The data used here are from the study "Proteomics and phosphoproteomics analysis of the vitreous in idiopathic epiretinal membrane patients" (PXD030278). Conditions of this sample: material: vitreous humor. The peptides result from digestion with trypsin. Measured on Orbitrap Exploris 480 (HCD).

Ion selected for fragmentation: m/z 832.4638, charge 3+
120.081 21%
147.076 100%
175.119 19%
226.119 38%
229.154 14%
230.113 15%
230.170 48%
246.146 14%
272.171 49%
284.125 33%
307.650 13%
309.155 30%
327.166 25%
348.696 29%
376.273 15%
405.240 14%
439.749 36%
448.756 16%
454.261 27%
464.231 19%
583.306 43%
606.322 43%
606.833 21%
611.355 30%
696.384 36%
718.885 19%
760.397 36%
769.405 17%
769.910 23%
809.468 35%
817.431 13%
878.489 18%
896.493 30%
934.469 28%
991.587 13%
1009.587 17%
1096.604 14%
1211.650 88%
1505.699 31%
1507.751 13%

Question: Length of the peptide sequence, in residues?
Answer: Number of residues: 22.

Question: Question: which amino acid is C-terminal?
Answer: It is glutamine (Q).

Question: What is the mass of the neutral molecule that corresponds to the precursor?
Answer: (m/z − 1.00728) × 3 = 2494.370 Da.

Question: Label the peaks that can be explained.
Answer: 147.076 y1; 246.146 y2; 454.261 b2; 583.306 b3; 696.384 b4; 348.696 b4++; 809.468 b5; 405.240 b5++; 896.493 b6; 448.756 b6++; 1009.587 b7; 1096.604 b8; 1211.650 b9; 606.322 b9++; 718.885 b11++; 769.405 b12++; 878.489 b6-H2O; 439.749 b6-H2O++; 991.587 b7-H2O; 760.397 b12-H2O++; 817.431 b13-NH3++; 226.119 internal PQ; 230.113 internal QT; 309.155 internal PQT-H2O; 327.166 internal PQT; 230.170 cleaved tag; 769.910 b12++ 13C

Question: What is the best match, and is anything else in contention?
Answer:
  [+229.1629]-SHEILSISDPQTLASVLTAGVQ	0.90

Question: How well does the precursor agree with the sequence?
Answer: The calculated m/z comes out at 832.4567, for an error of +8.6 ppm.

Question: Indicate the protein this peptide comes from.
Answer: Retinol-binding protein 3 (RBP3, P10745), residues 58 to 79.